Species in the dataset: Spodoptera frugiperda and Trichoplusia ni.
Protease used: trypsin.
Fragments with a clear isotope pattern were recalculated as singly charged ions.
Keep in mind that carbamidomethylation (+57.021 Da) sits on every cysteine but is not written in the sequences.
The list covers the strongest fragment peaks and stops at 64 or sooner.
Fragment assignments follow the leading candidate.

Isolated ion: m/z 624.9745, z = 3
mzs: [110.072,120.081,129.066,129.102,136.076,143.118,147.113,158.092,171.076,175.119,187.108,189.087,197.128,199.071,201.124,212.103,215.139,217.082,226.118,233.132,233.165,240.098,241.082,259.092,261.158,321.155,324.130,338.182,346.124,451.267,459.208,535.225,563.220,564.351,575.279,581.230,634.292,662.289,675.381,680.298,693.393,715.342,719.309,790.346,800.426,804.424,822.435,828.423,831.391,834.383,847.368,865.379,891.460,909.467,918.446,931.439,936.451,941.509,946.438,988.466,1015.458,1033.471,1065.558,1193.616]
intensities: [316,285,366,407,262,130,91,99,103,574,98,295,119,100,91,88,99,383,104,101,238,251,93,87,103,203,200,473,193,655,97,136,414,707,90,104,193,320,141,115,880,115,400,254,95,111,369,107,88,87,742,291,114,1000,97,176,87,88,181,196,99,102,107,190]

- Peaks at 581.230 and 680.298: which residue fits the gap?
  Subtraction gives 99.068, which matches the residue mass of valine (V) (99.068).

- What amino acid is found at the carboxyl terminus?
  R, that is, arginine.

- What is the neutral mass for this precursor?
  The m/z less the proton mass (1.00728), all multiplied by 3, is 1871.902 Da.

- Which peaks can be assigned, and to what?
  imm(H) = 110.072 | internal GA = 129.066 | imm(Y) = 136.076 | y1-NH3 = 158.092 | y1 = 175.119 | internal VS = 187.108 | internal SE-CO = 189.087 | internal SE-H2O = 199.071 | internal SE = 217.082 | b2-H2O = 240.098 | b2-NH3 = 241.082 | internal EE = 259.092 | y2-NH3 = 321.155 | internal GEH = 324.130 | y2 = 338.182 | internal SEE = 346.124 | y3 = 451.267 | internal SEEI = 459.208 | b5-H2O = 563.220 | y4 = 564.351 | b5 = 581.230 | b6-H2O = 662.289 | y5-H2O = 675.381 | b6 = 680.298 | y5 = 693.393 | b7-H2O = 719.309 | b8-H2O = 790.346 | y6-H2O = 804.424 | y6 = 822.435 | b9-H2O = 847.368 | b9 = 865.379 | y7-H2O = 891.460 | y7 = 909.467 | b10-H2O = 946.438 | b11-H2O = 1033.471 | y9 = 1065.558 | y11 = 1193.616

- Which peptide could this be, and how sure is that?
  EQGEHVGAGVSEEILYR, 99%

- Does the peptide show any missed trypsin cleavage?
  None present.